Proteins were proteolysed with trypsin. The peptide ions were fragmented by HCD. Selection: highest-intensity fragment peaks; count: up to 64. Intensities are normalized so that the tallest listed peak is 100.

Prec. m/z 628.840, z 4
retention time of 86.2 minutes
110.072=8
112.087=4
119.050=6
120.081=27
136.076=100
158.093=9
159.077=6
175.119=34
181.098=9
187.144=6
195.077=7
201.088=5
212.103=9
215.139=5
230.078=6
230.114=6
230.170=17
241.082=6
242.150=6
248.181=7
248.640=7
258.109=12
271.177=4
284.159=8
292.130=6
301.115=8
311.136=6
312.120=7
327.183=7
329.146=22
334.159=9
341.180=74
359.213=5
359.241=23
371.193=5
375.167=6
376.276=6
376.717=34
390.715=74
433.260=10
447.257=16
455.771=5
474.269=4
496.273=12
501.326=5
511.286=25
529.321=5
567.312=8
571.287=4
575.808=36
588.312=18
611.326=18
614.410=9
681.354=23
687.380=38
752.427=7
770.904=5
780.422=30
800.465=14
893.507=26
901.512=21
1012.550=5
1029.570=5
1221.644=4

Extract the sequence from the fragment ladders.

Given a precursor m/z of 628.840 and a charge of 4+, the neutral mass equals 2511.331 Da.

Here is the y series, read from the C-terminus and starting from water plus a proton (19.018):
y1 175.119: +156.101 = R
y3 359.241: +184.122 = possibly A + L/I
y4 474.269: +115.028 = D
y5 588.312: +114.043 = N
y6 687.380: +99.068 = V
y7 800.465: +113.085 = L/I
y8 901.512: +101.047 = T
y9 1029.570: +128.058 = Q
End of the y ladder to MH+: 1482.77 = an open gap

b series read N-terminus first; origin at a proton (1.007):
b1 359.213: +358.206 = E with the terminal +229.16
b2 496.273: +137.060 = H
b3 567.312: +71.039 = A
b4 681.354: +114.042 = N
b5 780.422: +99.068 = V
b6 893.507: +113.085 = L/I
b 1221.644: +328.137 = an open gap

Across the two ladders, b 1221.644 to the complement of y 1029.570: 262.13 = possibly V + Y

Result: [TMT6plex]-EHANVL(328.137 Da)(262.13 Da)QTLVND(184.122 Da)R, incomplete where a mass is shown. Each L may be isoleucine.

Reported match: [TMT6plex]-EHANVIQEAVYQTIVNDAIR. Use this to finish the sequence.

328.137 = QEA (calculated 328.138)
262.13 = VY (calculated 262.132)
184.122 = AI (calculated 184.121)
The whole peptide comes to 2511.328 Da, against 2511.331 measured.

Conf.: confident
Assigned peaks: 110.072: immonium H | 112.087: immonium R-NH3 | 136.076: immonium Y | 158.093: y1-NH3 | 175.119: y1 | 187.144: int. TI-CO | 201.088: int. EA | 212.103: int. QT-H2O | 215.139: int. TI | 230.078: int. ND | 230.114: int. QT | 230.170: whole tag | 242.150: int. IQ | 248.640: b2 2+ | 258.109: int. QE | 271.177: y2-NH3 | 284.159: b3 2+ | 292.130: int. YQ | 301.115: int. NDA | 311.136: int. QEA-H2O | 329.146: int. QEA | 341.180: b4 2+ | 359.213: b1 | 359.241: y3 | 371.193: int. IQE | 390.715: b5 2+ | 447.257: b6 2+ | 474.269: y4 | 496.273: b2 | 511.286: b7 2+ | 567.312: b3 | 571.287: y5-NH3 | 575.808: b8 2+ | 588.312: y5 | 611.326: b9 2+ | 681.354: b4 | 687.380: y6 | 752.427: a5 | 780.422: b5 | 800.465: y7 | 893.507: b6 | 901.512: y8 | 1012.550: y9-NH3 | 1029.570: y9 | 1221.644: b9